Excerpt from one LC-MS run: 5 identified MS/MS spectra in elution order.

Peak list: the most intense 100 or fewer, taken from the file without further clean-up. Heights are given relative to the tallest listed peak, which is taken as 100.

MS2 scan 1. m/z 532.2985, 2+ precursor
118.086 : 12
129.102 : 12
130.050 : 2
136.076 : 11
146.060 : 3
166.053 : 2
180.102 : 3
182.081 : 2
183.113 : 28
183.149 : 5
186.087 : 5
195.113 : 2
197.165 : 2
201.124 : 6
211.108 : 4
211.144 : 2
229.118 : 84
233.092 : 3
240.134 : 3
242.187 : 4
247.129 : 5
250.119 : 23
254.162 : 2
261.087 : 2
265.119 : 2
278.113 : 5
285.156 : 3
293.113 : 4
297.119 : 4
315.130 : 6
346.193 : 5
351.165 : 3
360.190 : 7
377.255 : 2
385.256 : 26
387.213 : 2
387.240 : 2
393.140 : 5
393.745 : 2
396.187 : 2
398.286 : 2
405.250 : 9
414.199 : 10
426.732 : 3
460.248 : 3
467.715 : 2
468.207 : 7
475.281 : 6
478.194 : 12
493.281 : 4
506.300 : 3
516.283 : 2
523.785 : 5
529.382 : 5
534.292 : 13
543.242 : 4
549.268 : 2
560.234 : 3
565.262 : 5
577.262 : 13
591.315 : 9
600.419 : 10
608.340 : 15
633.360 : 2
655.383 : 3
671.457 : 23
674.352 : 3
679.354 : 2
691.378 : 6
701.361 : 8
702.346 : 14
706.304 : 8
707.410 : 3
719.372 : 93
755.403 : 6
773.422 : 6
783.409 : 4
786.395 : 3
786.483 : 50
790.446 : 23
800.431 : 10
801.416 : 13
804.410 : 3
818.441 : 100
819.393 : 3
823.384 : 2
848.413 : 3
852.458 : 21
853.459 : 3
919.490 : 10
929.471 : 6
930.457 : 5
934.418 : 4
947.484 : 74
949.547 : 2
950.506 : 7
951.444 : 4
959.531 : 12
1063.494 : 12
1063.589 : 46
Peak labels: Y immonium at 136.08; a_2 at 250.12; b_2-17 at 261.09; b_2 at 278.11; b_3 at 393.14; y_7^2 at 393.75; y_3-18 at 398.29; y_8^2 at 475.28; parent-17^2 at 523.79; y_4 at 529.38; y_5 at 600.42; y_6 at 671.46; b_7-18 at 786.40; y_7 at 786.48; y_8 at 949.55; parent at 1063.59
Peptide: NYDAALRKI
Confidence: 90%
Modifications: none | Chemical formula: C47H78N14O14 | Matched intensity: 19% | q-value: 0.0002 | Measured neutral mass: 1062.582 Da
Probable second peptide in the scan: KIYEGQVEV, 2+, precursor 532.79. Ions: y_1 at 118.09; b_2 at 242.19; y_2 at 247.13; b_3 at 405.25; b_4 at 534.29; b_5 at 591.32; b_6 at 719.37; b_7 at 818.44; y_7 at 823.38; b_8 at 947.48

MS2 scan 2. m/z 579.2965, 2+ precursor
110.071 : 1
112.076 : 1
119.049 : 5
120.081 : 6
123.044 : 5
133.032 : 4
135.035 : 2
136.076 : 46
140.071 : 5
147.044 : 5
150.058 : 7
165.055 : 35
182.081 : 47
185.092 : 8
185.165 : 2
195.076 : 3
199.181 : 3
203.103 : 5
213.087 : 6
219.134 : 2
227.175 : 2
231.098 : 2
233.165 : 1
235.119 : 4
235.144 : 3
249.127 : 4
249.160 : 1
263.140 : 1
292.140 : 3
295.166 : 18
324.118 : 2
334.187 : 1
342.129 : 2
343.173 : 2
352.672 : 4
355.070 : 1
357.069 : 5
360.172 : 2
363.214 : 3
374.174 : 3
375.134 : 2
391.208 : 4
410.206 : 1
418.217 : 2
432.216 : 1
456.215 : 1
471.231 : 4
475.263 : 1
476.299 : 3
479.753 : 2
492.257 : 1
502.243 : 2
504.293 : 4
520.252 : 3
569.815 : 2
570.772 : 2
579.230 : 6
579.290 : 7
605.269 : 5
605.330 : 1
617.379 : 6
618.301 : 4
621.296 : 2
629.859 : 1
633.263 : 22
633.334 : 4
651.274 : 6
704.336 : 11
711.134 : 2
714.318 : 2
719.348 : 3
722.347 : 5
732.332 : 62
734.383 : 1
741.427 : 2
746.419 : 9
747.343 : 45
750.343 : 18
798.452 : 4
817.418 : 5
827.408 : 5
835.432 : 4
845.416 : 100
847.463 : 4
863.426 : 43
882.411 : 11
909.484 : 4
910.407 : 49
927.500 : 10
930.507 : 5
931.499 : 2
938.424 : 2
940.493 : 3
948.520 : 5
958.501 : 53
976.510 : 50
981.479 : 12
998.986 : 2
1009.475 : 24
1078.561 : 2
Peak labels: H immonium at 110.07; Y immonium at 136.08; y_1 at 182.08; internal-LL-28 at 199.18; a_2 at 203.10; b_2-18 at 213.09; internal-LL at 227.18; b_2 at 231.10; internal-PH at 235.12; internal-GPH at 292.14; y_2 at 295.17; internal-PHV at 334.19; b_3-18 at 342.13; internal-GPHV at 391.21; b_8^2 at 432.22; b_9-18^2 at 479.75; b_6-18 at 633.26; b_6 at 651.27; a_7 at 722.35; b_7-18 at 732.33; y_6 at 741.43; b_7 at 750.34; y_7 at 798.45; a_8 at 835.43; b_8-18 at 845.42; b_8 at 863.43; y_8-18 at 909.48; y_8 at 927.50; a_9 at 948.52; b_9-18 at 958.50; b_9 at 976.51
Peptide: ETEGPHVLLY
Confidence: 99%
Modifications: none | Chemical formula: C53H80N12O17 | Matched intensity: 58% | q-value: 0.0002 | Measured neutral mass: 1156.578 Da

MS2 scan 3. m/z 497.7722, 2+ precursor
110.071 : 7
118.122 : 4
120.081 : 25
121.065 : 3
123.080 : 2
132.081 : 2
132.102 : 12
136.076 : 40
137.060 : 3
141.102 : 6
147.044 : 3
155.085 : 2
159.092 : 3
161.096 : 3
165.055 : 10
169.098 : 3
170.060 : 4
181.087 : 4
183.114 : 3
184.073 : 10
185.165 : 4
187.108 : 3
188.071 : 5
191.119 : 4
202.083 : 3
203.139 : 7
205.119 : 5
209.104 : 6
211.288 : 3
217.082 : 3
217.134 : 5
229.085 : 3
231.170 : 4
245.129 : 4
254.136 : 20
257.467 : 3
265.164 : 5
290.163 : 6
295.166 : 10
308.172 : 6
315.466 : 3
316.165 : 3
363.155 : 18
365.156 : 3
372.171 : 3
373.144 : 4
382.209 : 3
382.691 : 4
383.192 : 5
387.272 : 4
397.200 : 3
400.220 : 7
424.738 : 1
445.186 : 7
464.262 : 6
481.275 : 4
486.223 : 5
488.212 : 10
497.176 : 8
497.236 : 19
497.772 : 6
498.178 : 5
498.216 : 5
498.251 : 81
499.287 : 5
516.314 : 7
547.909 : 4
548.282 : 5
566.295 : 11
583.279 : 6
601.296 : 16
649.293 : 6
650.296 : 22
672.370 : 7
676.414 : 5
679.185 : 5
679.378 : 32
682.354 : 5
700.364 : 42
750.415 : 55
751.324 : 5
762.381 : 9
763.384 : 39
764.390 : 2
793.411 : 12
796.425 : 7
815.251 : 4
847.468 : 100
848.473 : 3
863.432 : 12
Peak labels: F immonium at 120.08; y_1 at 132.10; Y immonium at 136.08; internal-PA-28 at 141.10; internal-PA at 169.10; a_2 at 217.13; y_2 at 231.17; b_2 at 245.13; b_3 at 316.17; b_6^2 at 382.69; y_3 at 387.27; parent^2 at 497.77; y_4 at 516.31; internal-YERV at 548.28; y_5 at 679.38; y_6 at 750.42; y_7 at 847.47; y_7 13C at 848.47
Peptide: FPAYERVL
Confidence: 99%
Modifications: none | Chemical formula: C48H71N11O12 | Matched intensity: 35% | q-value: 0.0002 | Measured neutral mass: 993.530 Da

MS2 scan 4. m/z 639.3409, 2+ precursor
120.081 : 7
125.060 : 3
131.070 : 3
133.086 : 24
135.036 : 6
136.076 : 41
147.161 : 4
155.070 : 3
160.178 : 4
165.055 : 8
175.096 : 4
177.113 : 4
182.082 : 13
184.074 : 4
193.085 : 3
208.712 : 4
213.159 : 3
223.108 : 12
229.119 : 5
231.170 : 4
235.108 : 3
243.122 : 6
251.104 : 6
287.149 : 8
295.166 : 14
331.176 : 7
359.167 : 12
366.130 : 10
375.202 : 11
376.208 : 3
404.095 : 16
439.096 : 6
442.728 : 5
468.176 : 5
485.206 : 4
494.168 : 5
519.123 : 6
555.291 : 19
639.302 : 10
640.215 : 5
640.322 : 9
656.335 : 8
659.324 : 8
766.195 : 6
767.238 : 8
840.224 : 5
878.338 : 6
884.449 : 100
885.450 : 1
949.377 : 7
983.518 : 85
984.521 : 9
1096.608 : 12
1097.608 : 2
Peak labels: Y immonium at 136.08; y_1 at 182.08; internal-VL at 213.16; internal-LD at 229.12; y_2 at 295.17; a_3 at 331.18; b_3 at 359.17; b_8^2 at 442.73; b_5 at 555.29; b_6 at 656.34; b_8 at 884.45; b_8 13C at 885.45; b_9 at 983.52; b_9 13C at 984.52; b_10 at 1096.61; b_10 13C at 1097.61
Peptide: RSDPVTLDVLY
Confidence: 99%
Modifications: none | Chemical formula: C57H92N14O19 | Matched intensity: 57% | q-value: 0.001 | Measured neutral mass: 1276.667 Da

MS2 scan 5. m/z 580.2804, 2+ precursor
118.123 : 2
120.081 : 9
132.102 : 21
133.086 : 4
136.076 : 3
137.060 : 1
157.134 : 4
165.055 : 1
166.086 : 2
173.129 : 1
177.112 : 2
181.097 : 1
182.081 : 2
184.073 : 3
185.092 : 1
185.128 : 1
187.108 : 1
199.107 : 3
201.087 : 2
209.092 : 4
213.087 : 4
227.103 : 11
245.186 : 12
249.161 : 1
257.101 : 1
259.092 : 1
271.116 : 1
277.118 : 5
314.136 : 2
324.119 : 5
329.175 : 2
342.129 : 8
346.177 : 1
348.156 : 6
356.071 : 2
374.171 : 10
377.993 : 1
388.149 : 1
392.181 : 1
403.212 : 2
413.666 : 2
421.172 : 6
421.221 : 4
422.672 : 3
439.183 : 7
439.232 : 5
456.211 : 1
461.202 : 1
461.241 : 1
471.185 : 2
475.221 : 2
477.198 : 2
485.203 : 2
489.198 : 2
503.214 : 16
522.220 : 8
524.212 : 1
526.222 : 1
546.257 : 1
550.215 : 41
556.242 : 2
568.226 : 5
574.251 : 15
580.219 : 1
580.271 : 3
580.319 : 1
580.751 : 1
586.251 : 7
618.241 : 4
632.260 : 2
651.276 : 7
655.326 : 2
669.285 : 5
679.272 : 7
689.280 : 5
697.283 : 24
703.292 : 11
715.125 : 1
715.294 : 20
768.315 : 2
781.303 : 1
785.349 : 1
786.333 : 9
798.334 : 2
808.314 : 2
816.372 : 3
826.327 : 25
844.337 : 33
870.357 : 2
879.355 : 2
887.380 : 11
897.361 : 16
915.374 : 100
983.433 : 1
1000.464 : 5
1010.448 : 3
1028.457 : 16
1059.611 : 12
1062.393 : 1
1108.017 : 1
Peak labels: F immonium at 120.08; y_1 at 132.10; internal-AI-28 at 157.13; internal-PD-28 at 185.09; internal-AI at 185.13; a_2 at 199.11; internal-EA at 201.09; b_2-18 at 209.09; internal-PD at 213.09; b_2 at 227.10; y_2 at 245.19; internal-EF at 277.12; a_3 at 314.14; b_3-18 at 324.12; b_3 at 342.13; internal-FEA at 348.16; internal-PEF at 374.17; b_4-18 at 421.17; b_4 at 439.18; internal-FEAI at 461.24; internal-EFEA at 477.20; internal-DPEF at 489.20; internal-PEFE at 503.21; b_5-18 at 550.22; b_5 at 568.23; internal-PEFEA at 574.25; internal-PDPEF at 586.25; b_6-18 at 697.28; b_6 at 715.29; b_7-18 at 826.33; b_7 at 844.34; a_8 at 887.38; b_8-18 at 897.36; b_8 at 915.37; a_9 at 1000.46; b_9-18 at 1010.45; b_9 at 1028.46
Peptide: EPDPEFEAIL
Confidence: 99%
Modifications: none | Chemical formula: C53H78N10O19 | Matched intensity: 74% | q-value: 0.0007 | Measured neutral mass: 1158.546 Da

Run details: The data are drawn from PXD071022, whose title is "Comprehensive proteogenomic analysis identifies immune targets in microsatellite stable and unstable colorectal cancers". Species of origin: Homo sapiens. Experimental condition: material: primary tumor tissue (rectum); clinical group: rectum adenocarcinoma; extract: HLA class I peptides (W6/32 immunoprecipitation). Proteolytic digestion was not part of the sample preparation. MS instrument: Orbitrap Ascend.